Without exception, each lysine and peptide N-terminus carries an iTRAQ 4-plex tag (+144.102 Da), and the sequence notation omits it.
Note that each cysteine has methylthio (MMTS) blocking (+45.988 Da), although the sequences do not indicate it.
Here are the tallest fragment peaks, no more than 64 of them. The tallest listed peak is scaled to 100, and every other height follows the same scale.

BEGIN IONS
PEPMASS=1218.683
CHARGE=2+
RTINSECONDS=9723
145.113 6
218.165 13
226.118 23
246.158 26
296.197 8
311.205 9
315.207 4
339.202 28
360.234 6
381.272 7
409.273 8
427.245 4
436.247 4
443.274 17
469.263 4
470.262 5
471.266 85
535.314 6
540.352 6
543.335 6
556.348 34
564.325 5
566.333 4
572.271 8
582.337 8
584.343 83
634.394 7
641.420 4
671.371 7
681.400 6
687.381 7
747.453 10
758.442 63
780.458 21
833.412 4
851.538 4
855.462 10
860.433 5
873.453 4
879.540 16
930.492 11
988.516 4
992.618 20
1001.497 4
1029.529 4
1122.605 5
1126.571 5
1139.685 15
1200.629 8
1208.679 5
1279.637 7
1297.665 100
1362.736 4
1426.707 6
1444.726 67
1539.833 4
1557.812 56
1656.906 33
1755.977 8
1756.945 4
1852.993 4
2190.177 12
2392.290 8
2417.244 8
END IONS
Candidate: TPQLPVVIFPGNVGDAGSLALAR (0.99)
Monoisotopic mass: 2435.3658 Da
Bonds covered: 11 of 22
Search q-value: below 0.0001
Taxon: Acidithiobacillus ferrooxidans
Precursor neutral mass: 2435.351 Da
Residues the ladder does not order: P2-Q3, G11-V13, G14-D15, A16-R23
Fragment matches:
218.165: a1
226.118: internal-PQ
246.158: b1
315.207: a2
339.202: internal-PQL
443.274: a3
471.266: b3
556.348: internal-PVVIF
566.333: b4-H2O
584.343: b4
681.400: b5
758.442: y8
780.458: b6
851.538: a7
855.462: y9-H2O
879.540: b7
930.492: y10
992.618: b8
1126.571: y12-NH3
1139.685: b9
1200.629: y13
1297.665: y14
1426.707: y15-H2O
1444.726: y15
1539.833: y16-H2O
1557.812: y16
1656.906: y17
1755.977: y18
1852.993: y19

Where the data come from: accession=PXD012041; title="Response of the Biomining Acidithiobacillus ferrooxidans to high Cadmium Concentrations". Sample species: Acidithiobacillus ferrooxidans ATCC 53993. Sample details: strain: ATCC 53993; material: cells; itraq mix: control (114), adapted to 100 mM CdSO4 (115), 60 min shock in 75 mM CdSO4 (116). Digestion was done with trypsin. Mass spectrometer used: TripleTOF 5600.